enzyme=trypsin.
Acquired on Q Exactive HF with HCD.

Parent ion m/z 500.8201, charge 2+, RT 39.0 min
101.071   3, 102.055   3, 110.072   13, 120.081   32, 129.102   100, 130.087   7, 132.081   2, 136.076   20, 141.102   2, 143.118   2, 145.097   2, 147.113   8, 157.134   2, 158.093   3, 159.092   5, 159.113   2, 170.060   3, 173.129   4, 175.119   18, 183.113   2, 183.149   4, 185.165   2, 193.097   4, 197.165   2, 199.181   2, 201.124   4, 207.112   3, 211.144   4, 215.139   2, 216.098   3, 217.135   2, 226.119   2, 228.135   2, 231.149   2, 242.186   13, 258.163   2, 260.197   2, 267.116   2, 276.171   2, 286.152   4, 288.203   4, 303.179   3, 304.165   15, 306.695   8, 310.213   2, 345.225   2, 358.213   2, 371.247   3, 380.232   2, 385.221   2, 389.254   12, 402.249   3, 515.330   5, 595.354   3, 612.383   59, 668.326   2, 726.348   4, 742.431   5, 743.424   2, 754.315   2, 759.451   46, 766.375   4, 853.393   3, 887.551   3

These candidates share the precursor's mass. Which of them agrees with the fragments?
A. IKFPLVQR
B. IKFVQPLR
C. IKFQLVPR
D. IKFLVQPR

The answer is A, IKFPLVQR.

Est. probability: 99%
Annotated peaks: 101.071 (immonium Q) | 120.081 (immonium F) | 158.093 (y1-NH3) | 175.119 (y1) | 183.149 (internal-PL-CO) | 211.144 (internal-PL) | 228.135 (internal-VQ) | 242.186 (b2) | 276.171 (internal-KF) | 286.152 (y2-NH3) | 303.179 (y2) | 306.695 (y5++) | 310.213 (internal-PLV) | 358.213 (internal-FPL) | 371.247 (b3-H2O) | 380.232 (y6++) | 385.221 (y3-NH3) | 389.254 (b3) | 402.249 (y3) | 515.330 (y4) | 595.354 (y5-NH3) | 612.383 (y5) | 742.431 (y6-NH3) | 759.451 (y6) | 887.551 (y7)